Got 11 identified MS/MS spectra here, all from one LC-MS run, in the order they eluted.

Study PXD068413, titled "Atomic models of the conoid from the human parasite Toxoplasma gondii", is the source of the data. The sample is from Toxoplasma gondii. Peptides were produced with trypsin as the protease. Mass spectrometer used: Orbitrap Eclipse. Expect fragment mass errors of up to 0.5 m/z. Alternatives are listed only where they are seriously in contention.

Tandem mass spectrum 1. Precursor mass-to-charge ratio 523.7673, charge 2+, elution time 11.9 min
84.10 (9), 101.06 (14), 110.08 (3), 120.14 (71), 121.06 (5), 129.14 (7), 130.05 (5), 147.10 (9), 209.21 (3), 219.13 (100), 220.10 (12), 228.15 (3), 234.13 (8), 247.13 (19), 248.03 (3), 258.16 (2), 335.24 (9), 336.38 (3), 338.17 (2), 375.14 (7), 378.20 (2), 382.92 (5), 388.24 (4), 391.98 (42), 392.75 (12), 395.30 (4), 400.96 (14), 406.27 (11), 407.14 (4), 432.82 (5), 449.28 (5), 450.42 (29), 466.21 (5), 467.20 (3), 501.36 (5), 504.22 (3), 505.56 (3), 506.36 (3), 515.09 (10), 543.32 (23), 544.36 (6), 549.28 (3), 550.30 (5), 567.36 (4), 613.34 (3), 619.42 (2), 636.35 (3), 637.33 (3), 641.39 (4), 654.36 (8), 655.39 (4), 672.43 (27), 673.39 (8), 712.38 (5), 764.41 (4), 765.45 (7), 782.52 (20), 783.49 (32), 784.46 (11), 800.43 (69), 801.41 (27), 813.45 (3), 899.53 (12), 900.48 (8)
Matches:
1. FVQEHATSK (high, 99%)
Peak assignments:
84.10 9 none
101.06 14 none
110.08 3 imm H
120.14 71 none
121.06 5 none
129.14 7 y_1-H2O
130.05 5 none
147.10 9 y_1
209.21 3 none
219.13 100 a_2
220.10 12 none
228.15 3 none
234.13 8 y_2
247.13 19 b_2
248.03 3 none
258.16 2 none
335.24 9 y_3
336.38 3 none
338.17 2 none
375.14 7 b_3
378.20 2 none
382.92 5 none
388.24 4 y_4-H2O
391.98 42 y_7-H2O++
392.75 12 none
395.30 4 none
400.96 14 y_7++
406.27 11 y_4
407.14 4 y_4 isotope
432.82 5 none
449.28 5 none
450.42 29 y_8++
466.21 5 none
467.20 3 none
501.36 5 none
504.22 3 b_4
505.56 3 none
506.36 3 none
515.09 10 precursor-H2O++
543.32 23 y_5
544.36 6 y_5 isotope
549.28 3 none
550.30 5 none
567.36 4 none
613.34 3 a_5
619.42 2 none
636.35 3 none
637.33 3 none
641.39 4 b_5
654.36 8 y_6-H2O
655.39 4 none
672.43 27 y_6
673.39 8 y_6 isotope
712.38 5 b_6
764.41 4 none
765.45 7 none
782.52 20 none
783.49 32 none
784.46 11 none
800.43 69 y_7
801.41 27 y_7 isotope
813.45 3 b_7
899.53 12 y_8
900.48 8 b_8

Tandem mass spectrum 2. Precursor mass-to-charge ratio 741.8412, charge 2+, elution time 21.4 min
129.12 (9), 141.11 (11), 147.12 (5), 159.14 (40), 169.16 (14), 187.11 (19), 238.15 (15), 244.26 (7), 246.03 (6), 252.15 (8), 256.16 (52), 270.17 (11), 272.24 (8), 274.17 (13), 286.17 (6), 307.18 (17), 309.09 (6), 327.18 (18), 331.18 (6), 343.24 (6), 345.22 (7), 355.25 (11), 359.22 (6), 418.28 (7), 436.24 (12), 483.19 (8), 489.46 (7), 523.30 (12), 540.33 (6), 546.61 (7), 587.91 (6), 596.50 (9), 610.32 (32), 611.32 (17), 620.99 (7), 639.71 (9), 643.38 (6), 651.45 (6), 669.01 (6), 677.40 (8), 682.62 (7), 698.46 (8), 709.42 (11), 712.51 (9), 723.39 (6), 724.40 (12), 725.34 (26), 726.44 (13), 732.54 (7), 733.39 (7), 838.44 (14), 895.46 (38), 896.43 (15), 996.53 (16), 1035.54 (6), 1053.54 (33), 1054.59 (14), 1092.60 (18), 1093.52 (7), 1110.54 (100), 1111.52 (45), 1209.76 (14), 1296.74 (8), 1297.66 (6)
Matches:
1. VSSVGGTGLDSSEC(cam)K (high, 99%)
Peak assignments:
129.12 9 y_1-H2O
141.11 11 none
147.12 5 y_1
159.14 40 a_2
169.16 14 b_2-H2O
187.11 19 b_2
238.15 15 none
244.26 7 none
246.03 6 none
252.15 8 none
256.16 52 b_3-H2O
270.17 11 none
272.24 8 none
274.17 13 b_3
286.17 6 none
307.18 17 y_2
309.09 6 none
327.18 18 none
331.18 6 none
343.24 6 none
345.22 7 a_4
355.25 11 b_4-H2O
359.22 6 none
418.28 7 y_3-H2O
436.24 12 y_3
483.19 8 none
489.46 7 none
523.30 12 y_4
540.33 6 none
546.61 7 none
587.91 6 none
596.50 9 y_12-H2O++
610.32 32 y_5
611.32 17 y_5 isotope
620.99 7 none
639.71 9 none
643.38 6 none
651.45 6 none
669.01 6 none
677.40 8 none
682.62 7 none
698.46 8 none
709.42 11 none
712.51 9 none
723.39 6 none
724.40 12 none
725.34 26 y_6
726.44 13 y_6 isotope
732.54 7 none
733.39 7 none
838.44 14 y_7
895.46 38 y_8
896.43 15 y_8 isotope
996.53 16 y_9
1035.54 6 y_10-H2O
1053.54 33 y_10
1054.59 14 y_10 isotope
1092.60 18 y_11-H2O
1093.52 7 none
1110.54 100 y_11
1111.52 45 y_11 isotope
1209.76 14 y_12
1296.74 8 y_13
1297.66 6 y_13 isotope

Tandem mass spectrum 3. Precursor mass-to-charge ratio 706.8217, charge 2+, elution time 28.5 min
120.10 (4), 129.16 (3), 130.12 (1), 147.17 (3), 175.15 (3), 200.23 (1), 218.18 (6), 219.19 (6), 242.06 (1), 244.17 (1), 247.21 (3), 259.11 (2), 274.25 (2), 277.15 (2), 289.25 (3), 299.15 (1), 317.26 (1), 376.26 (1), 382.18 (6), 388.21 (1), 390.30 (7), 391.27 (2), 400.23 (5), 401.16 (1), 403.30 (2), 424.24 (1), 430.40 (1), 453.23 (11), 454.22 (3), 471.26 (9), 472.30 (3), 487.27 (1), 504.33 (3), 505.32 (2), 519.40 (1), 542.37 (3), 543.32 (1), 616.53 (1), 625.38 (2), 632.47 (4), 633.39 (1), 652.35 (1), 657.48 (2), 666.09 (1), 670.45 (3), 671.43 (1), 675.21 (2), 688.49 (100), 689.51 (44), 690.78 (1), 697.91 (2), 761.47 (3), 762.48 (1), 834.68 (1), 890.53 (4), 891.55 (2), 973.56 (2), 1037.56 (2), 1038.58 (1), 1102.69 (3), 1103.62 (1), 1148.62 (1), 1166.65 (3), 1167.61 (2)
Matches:
1. VFEM(ox)EEQTEVR (fairly high, 90%)
Peak assignments:
120.10 4 imm F
129.16 3 none
130.12 1 none
147.17 3 none
175.15 3 y_1
200.23 1 none
218.18 6 none
219.19 6 a_2
242.06 1 none
244.17 1 none
247.21 3 b_2
259.11 2 none
274.25 2 none
277.15 2 none
289.25 3 none
299.15 1 none
317.26 1 none
376.26 1 none
382.18 6 none
388.21 1 none
390.30 7 none
391.27 2 none
400.23 5 none
401.16 1 none
403.30 2 none
424.24 1 none
430.40 1 none
453.23 11 none
454.22 3 none
471.26 9 none
472.30 3 none
487.27 1 none
504.33 3 y_4
505.32 2 none
519.40 1 none
542.37 3 none
543.32 1 none
616.53 1 none
625.38 2 none
632.47 4 y_5
633.39 1 y_5 isotope
652.35 1 b_5
657.48 2 y_10++
666.09 1 none
670.45 3 none
671.43 1 none
675.21 2 none
688.49 100 none
689.51 44 none
690.78 1 none
697.91 2 none
761.47 3 y_6
762.48 1 y_6 isotope
834.68 1 none
890.53 4 y_7
891.55 2 y_7 isotope
973.56 2 none
1037.56 2 y_8
1038.58 1 y_8 isotope
1102.69 3 none
1103.62 1 none
1148.62 1 none
1166.65 3 y_9
1167.61 2 y_9 isotope

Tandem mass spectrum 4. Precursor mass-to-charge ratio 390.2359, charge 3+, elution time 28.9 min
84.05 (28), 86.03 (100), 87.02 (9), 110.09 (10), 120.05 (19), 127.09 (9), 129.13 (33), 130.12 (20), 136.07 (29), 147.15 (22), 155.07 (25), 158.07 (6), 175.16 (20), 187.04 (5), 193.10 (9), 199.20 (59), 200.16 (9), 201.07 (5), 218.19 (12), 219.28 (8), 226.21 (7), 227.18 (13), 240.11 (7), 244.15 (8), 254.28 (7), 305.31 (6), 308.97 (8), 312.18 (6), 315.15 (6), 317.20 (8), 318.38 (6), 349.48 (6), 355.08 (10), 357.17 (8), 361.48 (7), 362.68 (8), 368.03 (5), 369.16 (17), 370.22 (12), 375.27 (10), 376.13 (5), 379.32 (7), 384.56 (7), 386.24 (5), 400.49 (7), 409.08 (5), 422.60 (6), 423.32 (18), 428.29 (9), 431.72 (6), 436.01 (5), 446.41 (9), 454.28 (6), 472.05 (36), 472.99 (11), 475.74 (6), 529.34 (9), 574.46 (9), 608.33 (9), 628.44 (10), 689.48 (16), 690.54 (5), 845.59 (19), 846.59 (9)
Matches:
1. LLPGVDKEVAK (high, 99%)
Peak assignments:
84.05 28 none
86.03 100 imm L/I
87.02 9 none
110.09 10 none
120.05 19 none
127.09 9 none
129.13 33 y_1-H2O
130.12 20 none
136.07 29 none
147.15 22 y_1
155.07 25 none
158.07 6 none
175.16 20 none
187.04 5 none
193.10 9 none
199.20 59 a_2
200.16 9 none
201.07 5 none
218.19 12 y_2
219.28 8 none
226.21 7 none
227.18 13 b_2
240.11 7 none
244.15 8 none
254.28 7 none
305.31 6 none
308.97 8 none
312.18 6 none
315.15 6 none
317.20 8 y_3
318.38 6 none
349.48 6 none
355.08 10 none
357.17 8 none
361.48 7 none
362.68 8 none
368.03 5 none
369.16 17 none
370.22 12 none
375.27 10 none
376.13 5 none
379.32 7 none
384.56 7 none
386.24 5 none
400.49 7 none
409.08 5 none
422.60 6 none
423.32 18 y_8++
428.29 9 y_4-H2O
431.72 6 none
436.01 5 none
446.41 9 y_4
454.28 6 none
472.05 36 y_9++
472.99 11 none
475.74 6 none
529.34 9 none
574.46 9 y_5
608.33 9 none
628.44 10 none
689.48 16 y_6
690.54 5 y_6 isotope
845.59 19 y_8
846.59 9 y_8 isotope

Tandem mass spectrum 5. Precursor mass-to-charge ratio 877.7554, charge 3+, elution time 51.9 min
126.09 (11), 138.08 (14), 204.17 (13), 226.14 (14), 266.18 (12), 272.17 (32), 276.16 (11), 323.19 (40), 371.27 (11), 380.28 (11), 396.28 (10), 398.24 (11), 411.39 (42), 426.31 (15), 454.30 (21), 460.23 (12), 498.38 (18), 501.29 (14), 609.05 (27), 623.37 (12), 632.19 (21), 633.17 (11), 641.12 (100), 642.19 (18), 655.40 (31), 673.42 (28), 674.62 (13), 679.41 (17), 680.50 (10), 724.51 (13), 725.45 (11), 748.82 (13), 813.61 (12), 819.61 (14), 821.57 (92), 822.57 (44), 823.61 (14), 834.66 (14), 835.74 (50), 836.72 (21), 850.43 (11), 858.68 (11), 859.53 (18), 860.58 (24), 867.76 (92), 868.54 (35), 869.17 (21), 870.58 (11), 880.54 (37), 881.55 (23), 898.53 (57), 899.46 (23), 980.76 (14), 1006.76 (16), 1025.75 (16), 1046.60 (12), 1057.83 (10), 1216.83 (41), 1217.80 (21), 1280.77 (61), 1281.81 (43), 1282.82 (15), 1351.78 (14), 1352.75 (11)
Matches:
1. M(ox)QPQTAPGAPPAGMPGTGM(ox)PPQQVPR (fairly high, 90%)
Peak assignments:
126.09 11 none
138.08 14 none
204.17 13 none
226.14 14 none
266.18 12 none
272.17 32 y_2
276.16 11 b_2
323.19 40 none
371.27 11 y_3
380.28 11 none
396.28 10 none
398.24 11 none
411.39 42 y_7++
426.31 15 none
454.30 21 none
460.23 12 none
498.38 18 none
501.29 14 b_4
609.05 27 none
623.37 12 none
632.19 21 none
633.17 11 none
641.12 100 y_12++
642.19 18 none
655.40 31 b_6-H2O
673.42 28 b_6
674.62 13 b_6 isotope
679.41 17 none
680.50 10 none
724.51 13 y_6
725.45 11 none
748.82 13 none
813.61 12 none
819.61 14 none
821.57 92 y_7
822.57 44 y_7 isotope
823.61 14 none
834.66 14 none
835.74 50 none
836.72 21 none
850.43 11 none
858.68 11 y_17-H2O++
859.53 18 none
860.58 24 none
867.76 92 y_17++
868.54 35 none
869.17 21 none
870.58 11 none
880.54 37 b_9-H2O
881.55 23 b_9-H2O isotope
898.53 57 b_9
899.46 23 b_9 isotope
980.76 14 none
1006.76 16 y_21-H2O++
1025.75 16 y_9
1046.60 12 none
1057.83 10 none
1216.83 41 none
1217.80 21 none
1280.77 61 y_12
1281.81 43 y_12 isotope
1282.82 15 none
1351.78 14 b_14
1352.75 11 b_14 isotope

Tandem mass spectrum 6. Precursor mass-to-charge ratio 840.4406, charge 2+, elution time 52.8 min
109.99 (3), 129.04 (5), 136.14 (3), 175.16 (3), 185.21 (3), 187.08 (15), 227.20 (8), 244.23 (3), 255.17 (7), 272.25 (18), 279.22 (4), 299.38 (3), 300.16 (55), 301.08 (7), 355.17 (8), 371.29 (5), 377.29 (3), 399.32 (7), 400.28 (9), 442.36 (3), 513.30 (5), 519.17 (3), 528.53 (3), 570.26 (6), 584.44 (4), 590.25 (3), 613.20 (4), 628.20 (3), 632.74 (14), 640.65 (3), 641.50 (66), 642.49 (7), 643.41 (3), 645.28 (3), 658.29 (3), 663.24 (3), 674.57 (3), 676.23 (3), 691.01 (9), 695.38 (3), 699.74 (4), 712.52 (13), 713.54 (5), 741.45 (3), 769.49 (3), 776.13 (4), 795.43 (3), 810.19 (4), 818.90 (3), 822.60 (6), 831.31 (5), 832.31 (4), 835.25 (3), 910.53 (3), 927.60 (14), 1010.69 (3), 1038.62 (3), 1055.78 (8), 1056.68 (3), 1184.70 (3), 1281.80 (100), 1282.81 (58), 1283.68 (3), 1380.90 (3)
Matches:
1. DALVPEQSQAGALQPR (high, 99%)
Peak assignments:
109.99 3 none
129.04 5 none
136.14 3 none
175.16 3 y_1
185.21 3 none
187.08 15 b_2
227.20 8 none
244.23 3 none
255.17 7 y_2-NH3
272.25 18 y_2 or a_3
279.22 4 none
299.38 3 none
300.16 55 b_3
301.08 7 none
355.17 8 none
371.29 5 a_4
377.29 3 none
399.32 7 b_4
400.28 9 y_3
442.36 3 none
513.30 5 y_4
519.17 3 none
528.53 3 y_10++
570.26 6 none
584.44 4 y_5
590.25 3 none
613.20 4 none
628.20 3 none
632.74 14 y_12-H2O++
640.65 3 none
641.50 66 y_6
642.49 7 y_6 isotope
643.41 3 none
645.28 3 none
658.29 3 none
663.24 3 none
674.57 3 none
676.23 3 none
691.01 9 y_13++
695.38 3 y_7-NH3
699.74 4 none
712.52 13 y_7
713.54 5 y_7 isotope
741.45 3 none
769.49 3 none
776.13 4 none
795.43 3 none
810.19 4 none
818.90 3 none
822.60 6 none
831.31 5 none
832.31 4 none
835.25 3 none
910.53 3 y_9-NH3
927.60 14 y_9
1010.69 3 none
1038.62 3 y_10-NH3
1055.78 8 y_10
1056.68 3 y_10 isotope
1184.70 3 y_11
1281.80 100 y_12
1282.81 58 y_12 isotope
1283.68 3 none
1380.90 3 y_13

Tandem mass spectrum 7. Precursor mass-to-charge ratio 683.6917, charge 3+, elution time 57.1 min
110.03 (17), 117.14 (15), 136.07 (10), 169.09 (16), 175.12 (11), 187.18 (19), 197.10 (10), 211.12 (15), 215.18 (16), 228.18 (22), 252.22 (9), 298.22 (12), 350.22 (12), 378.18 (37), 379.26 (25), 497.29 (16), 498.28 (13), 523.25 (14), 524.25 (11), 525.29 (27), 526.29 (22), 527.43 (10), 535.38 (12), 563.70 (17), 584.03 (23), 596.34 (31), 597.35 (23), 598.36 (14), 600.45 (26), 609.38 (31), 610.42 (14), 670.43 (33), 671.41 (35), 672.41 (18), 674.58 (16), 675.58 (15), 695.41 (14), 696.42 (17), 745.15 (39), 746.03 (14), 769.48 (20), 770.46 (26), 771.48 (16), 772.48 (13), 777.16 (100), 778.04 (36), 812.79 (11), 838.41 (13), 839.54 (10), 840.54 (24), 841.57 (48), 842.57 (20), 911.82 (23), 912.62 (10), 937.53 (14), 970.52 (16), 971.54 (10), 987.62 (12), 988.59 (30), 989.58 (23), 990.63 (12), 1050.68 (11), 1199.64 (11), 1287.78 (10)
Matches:
1. VQPTAPPAPASM(ox)LYPSLHR (fairly high, 90%)
Peak assignments:
110.03 17 imm H
117.14 15 none
136.07 10 imm Y
169.09 16 none
175.12 11 y_1
187.18 19 none
197.10 10 none
211.12 15 b_2-NH3
215.18 16 none
228.18 22 b_2
252.22 9 none
298.22 12 none
350.22 12 none
378.18 37 none
379.26 25 none
497.29 16 b_5
498.28 13 none
523.25 14 none
524.25 11 none
525.29 27 none
526.29 22 none
527.43 10 none
535.38 12 none
563.70 17 none
584.03 23 none
596.34 31 none
597.35 23 none
598.36 14 none
600.45 26 none
609.38 31 y_5
610.42 14 y_5 isotope
670.43 33 none
671.41 35 none
672.41 18 none
674.58 16 none
675.58 15 none
695.41 14 none
696.42 17 none
745.15 39 none
746.03 14 none
769.48 20 b_15++
770.46 26 none
771.48 16 none
772.48 13 none
777.16 100 y_14++
778.04 36 none
812.79 11 y_15++ or b_16++
838.41 13 none
839.54 10 none
840.54 24 none
841.57 48 none
842.57 20 none
911.82 23 y_17++
912.62 10 none
937.53 14 none
970.52 16 none
971.54 10 none
987.62 12 none
988.59 30 none
989.58 23 none
990.63 12 none
1050.68 11 none
1199.64 11 none
1287.78 10 y_11

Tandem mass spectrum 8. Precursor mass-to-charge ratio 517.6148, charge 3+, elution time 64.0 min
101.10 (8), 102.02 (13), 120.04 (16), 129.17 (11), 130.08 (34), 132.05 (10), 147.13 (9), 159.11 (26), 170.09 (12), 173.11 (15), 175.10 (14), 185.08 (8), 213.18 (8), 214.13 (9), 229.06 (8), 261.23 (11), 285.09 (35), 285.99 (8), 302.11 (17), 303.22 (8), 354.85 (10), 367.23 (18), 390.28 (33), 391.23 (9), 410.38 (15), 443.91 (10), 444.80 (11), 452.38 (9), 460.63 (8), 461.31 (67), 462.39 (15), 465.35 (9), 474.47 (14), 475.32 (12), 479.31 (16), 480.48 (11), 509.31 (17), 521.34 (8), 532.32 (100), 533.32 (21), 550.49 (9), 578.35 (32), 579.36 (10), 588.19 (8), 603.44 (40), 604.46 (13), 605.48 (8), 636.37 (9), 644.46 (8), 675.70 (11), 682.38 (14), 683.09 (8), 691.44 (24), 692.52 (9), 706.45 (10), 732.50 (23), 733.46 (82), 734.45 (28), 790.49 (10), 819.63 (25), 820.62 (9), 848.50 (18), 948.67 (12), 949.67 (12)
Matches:
1. LDLHVLQEAAASQR (high, 99%)
Peak assignments:
101.10 8 none
102.02 13 none
120.04 16 none
129.17 11 none
130.08 34 none
132.05 10 none
147.13 9 none
159.11 26 none
170.09 12 none
173.11 15 none
175.10 14 y_1
185.08 8 none
213.18 8 none
214.13 9 none
229.06 8 none
261.23 11 none
285.09 35 none
285.99 8 none
302.11 17 none
303.22 8 none
354.85 10 none
367.23 18 none
390.28 33 y_3
391.23 9 y_3 isotope
410.38 15 b_7++
443.91 10 none
444.80 11 none
452.38 9 none
460.63 8 none
461.31 67 y_4
462.39 15 y_4 isotope
465.35 9 none
474.47 14 none
475.32 12 none
479.31 16 b_4
480.48 11 none
509.31 17 none
521.34 8 none
532.32 100 y_5
533.32 21 y_5 isotope
550.49 9 none
578.35 32 b_5
579.36 10 b_5 isotope
588.19 8 none
603.44 40 y_6
604.46 13 y_6 isotope
605.48 8 none
636.37 9 none
644.46 8 none
675.70 11 none
682.38 14 none
683.09 8 none
691.44 24 b_6
692.52 9 b_6 isotope
706.45 10 none
732.50 23 y_7
733.46 82 none
734.45 28 none
790.49 10 none
819.63 25 b_7
820.62 9 b_7 isotope
848.50 18 none
948.67 12 b_8
949.67 12 none

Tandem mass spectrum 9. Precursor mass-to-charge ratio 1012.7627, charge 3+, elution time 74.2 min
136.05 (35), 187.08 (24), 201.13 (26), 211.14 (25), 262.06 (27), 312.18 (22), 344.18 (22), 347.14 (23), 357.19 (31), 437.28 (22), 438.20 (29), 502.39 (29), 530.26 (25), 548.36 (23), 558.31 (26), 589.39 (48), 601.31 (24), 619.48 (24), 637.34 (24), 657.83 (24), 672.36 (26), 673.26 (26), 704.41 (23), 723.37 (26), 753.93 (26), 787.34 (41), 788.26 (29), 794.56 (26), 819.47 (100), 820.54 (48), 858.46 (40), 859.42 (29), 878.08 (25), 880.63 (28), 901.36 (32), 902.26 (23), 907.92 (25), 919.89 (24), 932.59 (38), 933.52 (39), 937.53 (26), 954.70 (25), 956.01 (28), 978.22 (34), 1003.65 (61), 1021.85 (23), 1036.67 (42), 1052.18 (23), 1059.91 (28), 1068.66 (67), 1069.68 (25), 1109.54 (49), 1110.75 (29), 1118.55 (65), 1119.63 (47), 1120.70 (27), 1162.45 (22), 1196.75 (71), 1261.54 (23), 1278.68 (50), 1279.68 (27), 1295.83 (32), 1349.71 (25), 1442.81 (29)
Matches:
1. EAYSDAYTPLENM(ox)ADAC(cam)DAIDDSQNLK (fairly high, 90%)
Peak assignments:
136.05 35 imm Y
187.08 24 none
201.13 26 b_2
211.14 25 none
262.06 27 none
312.18 22 none
344.18 22 none
347.14 23 none
357.19 31 none
437.28 22 none
438.20 29 none
502.39 29 y_4
530.26 25 none
548.36 23 b_5-H2O
558.31 26 none
589.39 48 y_5
601.31 24 none
619.48 24 none
637.34 24 b_6
657.83 24 none
672.36 26 none
673.26 26 none
704.41 23 y_6
723.37 26 none
753.93 26 none
787.34 41 none
788.26 29 none
794.56 26 none
819.47 100 y_7
820.54 48 y_7 isotope
858.46 40 none
859.42 29 none
878.08 25 none
880.63 28 none
901.36 32 b_8
902.26 23 b_8 isotope
907.92 25 none
919.89 24 none
932.59 38 y_8
933.52 39 none
937.53 26 none
954.70 25 y_17-H2O++
956.01 28 none
978.22 34 none
1003.65 61 y_9
1021.85 23 none
1036.67 42 none
1052.18 23 none
1059.91 28 none
1068.66 67 y_19++
1069.68 25 none
1109.54 49 b_20++
1110.75 29 none
1118.55 65 y_10
1119.63 47 y_10 isotope
1120.70 27 none
1162.45 22 none
1196.75 71 none
1261.54 23 y_11-NH3
1278.68 50 y_11
1279.68 27 y_11 isotope
1295.83 32 none
1349.71 25 y_12
1442.81 29 none

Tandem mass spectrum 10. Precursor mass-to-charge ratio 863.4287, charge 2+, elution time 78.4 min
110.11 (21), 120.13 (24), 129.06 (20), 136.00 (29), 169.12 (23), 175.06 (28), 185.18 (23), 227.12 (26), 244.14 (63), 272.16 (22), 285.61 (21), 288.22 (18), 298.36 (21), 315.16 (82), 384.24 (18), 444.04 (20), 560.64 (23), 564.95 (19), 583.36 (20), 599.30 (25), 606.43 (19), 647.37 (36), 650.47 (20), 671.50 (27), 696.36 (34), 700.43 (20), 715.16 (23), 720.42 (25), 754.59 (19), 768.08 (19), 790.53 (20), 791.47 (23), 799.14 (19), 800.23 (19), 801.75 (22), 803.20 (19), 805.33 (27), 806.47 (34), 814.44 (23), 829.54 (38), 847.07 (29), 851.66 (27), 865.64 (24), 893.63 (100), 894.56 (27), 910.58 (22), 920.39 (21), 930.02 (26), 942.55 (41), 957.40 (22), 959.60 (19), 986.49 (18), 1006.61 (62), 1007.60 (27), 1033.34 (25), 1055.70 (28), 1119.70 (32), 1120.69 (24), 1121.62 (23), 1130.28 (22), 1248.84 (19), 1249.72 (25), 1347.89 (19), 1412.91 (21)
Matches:
1. NEAYEILSANLM(ox)SVR (high, 99%)
Peak assignments:
110.11 21 none
120.13 24 none
129.06 20 none
136.00 29 imm Y
169.12 23 none
175.06 28 y_1
185.18 23 none
227.12 26 b_2-NH3
244.14 63 b_2
272.16 22 none
285.61 21 none
288.22 18 none
298.36 21 none
315.16 82 b_3
384.24 18 none
444.04 20 none
560.64 23 y_10++
564.95 19 none
583.36 20 none
599.30 25 none
606.43 19 none
647.37 36 none
650.47 20 none
671.50 27 none
696.36 34 none
700.43 20 none
715.16 23 none
720.42 25 b_6
754.59 19 none
768.08 19 none
790.53 20 none
791.47 23 none
799.14 19 none
800.23 19 none
801.75 22 none
803.20 19 none
805.33 27 none
806.47 34 y_7
814.44 23 none
829.54 38 none
847.07 29 none
851.66 27 none
865.64 24 none
893.63 100 y_8
894.56 27 y_8 isotope
910.58 22 none
920.39 21 b_8
930.02 26 none
942.55 41 none
957.40 22 none
959.60 19 none
986.49 18 none
1006.61 62 y_9
1007.60 27 y_9 isotope
1033.34 25 none
1055.70 28 none
1119.70 32 y_10
1120.69 24 y_10 isotope
1121.62 23 none
1130.28 22 none
1248.84 19 y_11
1249.72 25 none
1347.89 19 none
1412.91 21 none

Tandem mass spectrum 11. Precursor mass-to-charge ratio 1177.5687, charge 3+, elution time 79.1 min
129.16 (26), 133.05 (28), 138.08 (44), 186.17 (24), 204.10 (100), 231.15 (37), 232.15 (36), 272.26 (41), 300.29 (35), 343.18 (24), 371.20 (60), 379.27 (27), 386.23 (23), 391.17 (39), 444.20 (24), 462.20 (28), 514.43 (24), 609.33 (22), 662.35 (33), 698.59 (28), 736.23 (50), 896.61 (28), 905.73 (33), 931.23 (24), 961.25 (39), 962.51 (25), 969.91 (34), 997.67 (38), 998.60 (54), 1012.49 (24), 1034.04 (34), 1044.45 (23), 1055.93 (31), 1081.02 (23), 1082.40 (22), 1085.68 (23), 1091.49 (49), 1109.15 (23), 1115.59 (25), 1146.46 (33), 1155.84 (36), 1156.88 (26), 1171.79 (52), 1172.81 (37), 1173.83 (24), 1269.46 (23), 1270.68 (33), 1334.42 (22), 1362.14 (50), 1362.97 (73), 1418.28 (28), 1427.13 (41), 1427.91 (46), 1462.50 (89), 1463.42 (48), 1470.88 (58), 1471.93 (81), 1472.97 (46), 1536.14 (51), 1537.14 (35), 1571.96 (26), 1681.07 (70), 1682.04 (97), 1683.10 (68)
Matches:
1. TEC(cam)AFAEGQEVELEEKPLPSDSSPVTSVELPR (fairly high, 90%)
Peak assignments:
129.16 26 none
133.05 28 none
138.08 44 none
186.17 24 none
204.10 100 none
231.15 37 b_2
232.15 36 none
272.26 41 y_2
300.29 35 none
343.18 24 none
371.20 60 none
379.27 27 none
386.23 23 none
391.17 39 b_3
444.20 24 b_4-H2O
462.20 28 b_4
514.43 24 y_4
609.33 22 b_5
662.35 33 b_6-H2O
698.59 28 none
736.23 50 none
896.61 28 none
905.73 33 none
931.23 24 none
961.25 39 none
962.51 25 none
969.91 34 y_18++
997.67 38 y_9
998.60 54 none
1012.49 24 none
1034.04 34 y_19++
1044.45 23 none
1055.93 31 none
1081.02 23 none
1082.40 22 none
1085.68 23 none
1091.49 49 none
1109.15 23 none
1115.59 25 none
1146.46 33 none
1155.84 36 none
1156.88 26 none
1171.79 52 none
1172.81 37 none
1173.83 24 none
1269.46 23 y_23++
1270.68 33 none
1334.42 22 none
1362.14 50 y_25++
1362.97 73 none
1418.28 28 none
1427.13 41 none
1427.91 46 none
1462.50 89 none
1463.42 48 none
1470.88 58 y_14
1471.93 81 none
1472.97 46 none
1536.14 51 none
1537.14 35 none
1571.96 26 none
1681.07 70 y_16
1682.04 97 none
1683.10 68 none